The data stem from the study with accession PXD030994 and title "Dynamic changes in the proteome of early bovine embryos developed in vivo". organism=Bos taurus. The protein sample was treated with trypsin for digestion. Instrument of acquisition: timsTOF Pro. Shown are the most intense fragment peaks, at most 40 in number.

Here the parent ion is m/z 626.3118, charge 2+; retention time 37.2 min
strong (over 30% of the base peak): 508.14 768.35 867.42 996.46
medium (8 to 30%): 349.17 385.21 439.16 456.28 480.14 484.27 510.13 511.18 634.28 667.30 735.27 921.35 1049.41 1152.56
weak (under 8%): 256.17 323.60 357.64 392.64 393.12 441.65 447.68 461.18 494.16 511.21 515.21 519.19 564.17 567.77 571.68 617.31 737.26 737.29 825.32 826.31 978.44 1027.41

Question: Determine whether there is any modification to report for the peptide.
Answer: Nope.

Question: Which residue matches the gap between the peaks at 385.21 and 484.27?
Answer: That is a gap of 99.06, so it matches valine (V) (residue mass 99.07).

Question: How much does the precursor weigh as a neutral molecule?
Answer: 1250.609 Da, where the mass equals 2 times (m/z − 1.00728).

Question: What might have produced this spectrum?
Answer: VGVEVTGNFDSK 0.99

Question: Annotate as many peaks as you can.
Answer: {"y3": 349.17, "b4": 385.21, "a5": 456.28, "b5": 484.27, "y11-H2O(2+)": 567.77, "parent-H2O(2+)": 617.31, "y6": 667.30, "y7": 768.35, "y8": 867.42, "y9-H2O": 978.44, "y9": 996.46, "y11": 1152.56}

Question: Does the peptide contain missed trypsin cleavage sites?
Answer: None.

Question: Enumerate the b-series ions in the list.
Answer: b4 and b5.

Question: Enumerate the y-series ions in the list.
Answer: y3, y6, y7, y8, y9 and y11.